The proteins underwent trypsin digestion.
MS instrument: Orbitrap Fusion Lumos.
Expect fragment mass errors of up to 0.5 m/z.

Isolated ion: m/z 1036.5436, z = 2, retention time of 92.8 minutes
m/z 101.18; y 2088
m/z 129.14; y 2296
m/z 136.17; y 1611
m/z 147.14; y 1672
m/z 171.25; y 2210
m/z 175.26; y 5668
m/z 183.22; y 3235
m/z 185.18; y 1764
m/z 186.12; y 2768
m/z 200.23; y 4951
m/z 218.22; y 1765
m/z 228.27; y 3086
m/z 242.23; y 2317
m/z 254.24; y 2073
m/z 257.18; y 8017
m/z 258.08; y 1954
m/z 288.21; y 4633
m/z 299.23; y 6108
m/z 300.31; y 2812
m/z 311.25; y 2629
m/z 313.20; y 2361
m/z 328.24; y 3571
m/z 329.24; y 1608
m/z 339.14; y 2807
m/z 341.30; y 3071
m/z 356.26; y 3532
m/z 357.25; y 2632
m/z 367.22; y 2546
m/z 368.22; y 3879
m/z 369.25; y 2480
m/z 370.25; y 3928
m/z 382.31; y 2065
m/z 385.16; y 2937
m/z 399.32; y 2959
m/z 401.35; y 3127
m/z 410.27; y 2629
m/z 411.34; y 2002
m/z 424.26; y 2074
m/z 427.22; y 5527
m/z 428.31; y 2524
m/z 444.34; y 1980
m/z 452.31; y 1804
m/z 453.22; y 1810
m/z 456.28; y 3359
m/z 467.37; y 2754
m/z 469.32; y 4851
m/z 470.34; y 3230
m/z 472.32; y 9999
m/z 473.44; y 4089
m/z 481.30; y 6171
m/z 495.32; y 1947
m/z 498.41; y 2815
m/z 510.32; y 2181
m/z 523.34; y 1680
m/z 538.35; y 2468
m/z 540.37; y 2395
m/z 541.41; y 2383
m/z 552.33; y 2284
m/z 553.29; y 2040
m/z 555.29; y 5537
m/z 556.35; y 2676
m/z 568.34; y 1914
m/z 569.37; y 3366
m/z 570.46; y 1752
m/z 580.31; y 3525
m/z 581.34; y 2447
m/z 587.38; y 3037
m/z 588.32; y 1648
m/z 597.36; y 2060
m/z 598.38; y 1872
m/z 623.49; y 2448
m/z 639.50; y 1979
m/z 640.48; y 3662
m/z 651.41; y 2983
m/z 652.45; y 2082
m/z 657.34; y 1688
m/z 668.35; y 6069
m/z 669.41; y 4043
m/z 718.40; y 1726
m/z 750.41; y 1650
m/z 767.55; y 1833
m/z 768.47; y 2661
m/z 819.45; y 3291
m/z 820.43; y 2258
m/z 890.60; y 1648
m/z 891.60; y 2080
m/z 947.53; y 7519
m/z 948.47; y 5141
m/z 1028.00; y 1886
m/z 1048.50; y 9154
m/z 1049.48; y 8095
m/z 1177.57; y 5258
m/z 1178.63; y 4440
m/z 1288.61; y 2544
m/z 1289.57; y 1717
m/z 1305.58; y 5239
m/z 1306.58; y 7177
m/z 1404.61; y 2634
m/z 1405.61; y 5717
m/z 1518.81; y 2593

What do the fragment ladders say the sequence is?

The precursor, m/z 1036.5436 with charge state 2+, has neutral mass 2071.073 Da.

y ions in order from the C-terminus, measured from water plus a proton (19.018):
y1 175.26: +156.24 = R
y2 288.21: +112.95 = L/I
y3 401.35: +113.14 = L/I
y4 472.32: +70.97 = A
y5 587.38: +115.06 = D
y6 718.40: +131.02 = M
y7 819.45: +101.05 = T
y8 890.60: +71.15 = A
y9 947.53: +56.93 = G
y10 1048.50: +100.97 = T
y11 1177.57: +129.07 = E
y12 1305.58: +128.01 = K/Q
y13 1404.61: +99.03 = V
Mass difference, last y ion to MH+: 667.47 = unidentified residues

b series from the N-terminal end, starting value H+ (1.007):
b2 171.25: +170.24 = a gap consistent with A + V, or G + L/I
b3 299.23: +127.98 = K/Q
b4 356.26: +57.03 = G
b5 427.22: +70.96 = A
b6 555.29: +128.07 = K/Q
b7 668.35: +113.06 = L/I
b8 767.55: +99.20 = V

The steps fix <gap 170.24>(K/Q)GA(K/Q)LV(K/Q)ETGATMDALLR, where a mass stands for residues that they leave open. L stands for leucine or isoleucine, which have the same mass.

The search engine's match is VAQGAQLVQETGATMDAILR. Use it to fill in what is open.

- VA: calculated 170.106, observed 170.24
Its calculated mass is 2071.073 Da, and the precursor gives 2071.073.

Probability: 99%
Annotated peaks: {"y1": 175.26, "y2": 288.21, "y3": 401.35, "y4": 472.32, "y5": 587.38, "y6": 718.40, "y7": 819.45, "y8": 890.60, "y9": 947.53, "y10": 1048.50, "y11": 1177.57, "y12": 1305.58, "y13": 1404.61, "b2": 171.25, "b3": 299.23, "b4": 356.26, "b5": 427.22, "b6": 555.29, "b7": 668.35, "b8": 767.55, "y12-NH3": 1288.61, "b4-NH3": 339.14, "b5-NH3": 410.27, "b6-NH3": 538.35, "b7-NH3": 651.41, "b8-NH3": 750.41, "a4": 328.24, "a5": 399.32, "y4 M+1": 473.44, "b6 M+1": 556.35, "y9 M+1": 948.47, "y11 M+1": 1178.63, "y12-NH3 M+1": 1289.57}